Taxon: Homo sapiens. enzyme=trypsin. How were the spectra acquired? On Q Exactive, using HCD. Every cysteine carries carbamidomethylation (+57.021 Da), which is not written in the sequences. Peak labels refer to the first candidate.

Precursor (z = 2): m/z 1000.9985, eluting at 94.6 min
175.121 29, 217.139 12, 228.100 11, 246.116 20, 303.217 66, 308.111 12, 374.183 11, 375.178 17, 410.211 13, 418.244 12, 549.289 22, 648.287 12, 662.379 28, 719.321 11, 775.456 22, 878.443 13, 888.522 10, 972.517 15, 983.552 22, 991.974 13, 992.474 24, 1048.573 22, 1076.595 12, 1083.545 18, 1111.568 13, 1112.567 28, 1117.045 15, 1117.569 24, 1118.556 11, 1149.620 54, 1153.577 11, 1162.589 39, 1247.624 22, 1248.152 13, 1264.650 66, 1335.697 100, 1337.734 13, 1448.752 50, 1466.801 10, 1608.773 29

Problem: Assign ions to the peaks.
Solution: 175.12 -> y1, 303.22 -> y2, 418.24 -> y3, 549.29 -> y4, 662.38 -> y5, 775.46 -> y6, 1048.57 -> y8, 1149.62 -> y9, 1264.65 -> y10, 1335.70 -> y11, 878.44 -> y14²⁺, 1247.62 -> y10-NH3, 228.10 -> b3-H2O, 648.29 -> b6-H2O, 719.32 -> b7-H2O, 991.97 -> p-H2O²⁺, 992.47 -> p-NH3²⁺, 308.11 -> internal FC

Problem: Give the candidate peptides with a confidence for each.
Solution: SGTFCLADTCLLLMDKR, probability 0.99

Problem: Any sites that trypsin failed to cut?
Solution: Cleavage did not occur after K16; the total is 1.